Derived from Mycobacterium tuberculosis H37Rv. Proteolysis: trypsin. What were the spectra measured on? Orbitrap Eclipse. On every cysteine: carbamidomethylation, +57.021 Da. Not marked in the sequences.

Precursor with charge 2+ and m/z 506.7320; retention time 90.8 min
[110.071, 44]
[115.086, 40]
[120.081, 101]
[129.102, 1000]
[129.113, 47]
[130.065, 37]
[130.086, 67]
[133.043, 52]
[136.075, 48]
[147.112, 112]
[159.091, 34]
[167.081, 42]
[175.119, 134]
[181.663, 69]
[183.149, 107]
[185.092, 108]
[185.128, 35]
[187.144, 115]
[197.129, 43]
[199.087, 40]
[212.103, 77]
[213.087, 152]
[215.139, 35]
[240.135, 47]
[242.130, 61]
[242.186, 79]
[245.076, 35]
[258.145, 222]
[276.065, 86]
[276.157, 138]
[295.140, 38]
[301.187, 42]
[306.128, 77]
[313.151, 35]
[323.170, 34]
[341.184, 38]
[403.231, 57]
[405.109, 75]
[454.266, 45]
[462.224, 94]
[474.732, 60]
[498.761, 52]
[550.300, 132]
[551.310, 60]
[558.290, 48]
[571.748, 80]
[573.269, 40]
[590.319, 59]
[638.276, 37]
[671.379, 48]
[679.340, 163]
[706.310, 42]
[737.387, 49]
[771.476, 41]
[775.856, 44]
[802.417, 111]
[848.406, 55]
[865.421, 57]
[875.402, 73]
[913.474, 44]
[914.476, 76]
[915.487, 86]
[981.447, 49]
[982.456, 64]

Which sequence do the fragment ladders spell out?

The 2+ precursor at m/z 506.7320 corresponds to a neutral mass of 1011.449 Da.

The y ladder begins at 19.018 (water plus a proton) and is read from the C-terminus:
y1 175.119: +156.101 = R
y3 403.231: +228.112 = a gap that could be D + L/I, or E + V, or M + P
y4 550.300: +147.069 = F
y5 679.340: +129.040 = E
y6 865.421: +186.081 = W
Going from the last y ion to the whole peptide (MH+): 147.04 = M(+15.99)

That gives M(ox)WEF(228.112 Da)R; these steps do not settle the rest.

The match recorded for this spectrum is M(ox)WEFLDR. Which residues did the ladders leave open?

Gap 228.112 -> LD (228.111)
The peptide's calculated mass is 1011.448 Da.

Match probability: 99%
Peak identities: y1 = 175.119 | y3 = 403.231 | y4 = 550.300 | y5 = 679.340 | y6 = 865.421 | a2 = 306.128 | precursor-CH4SO++ = 474.732 | imm. F = 120.081 | imm. R = 129.113 | imm. W = 159.091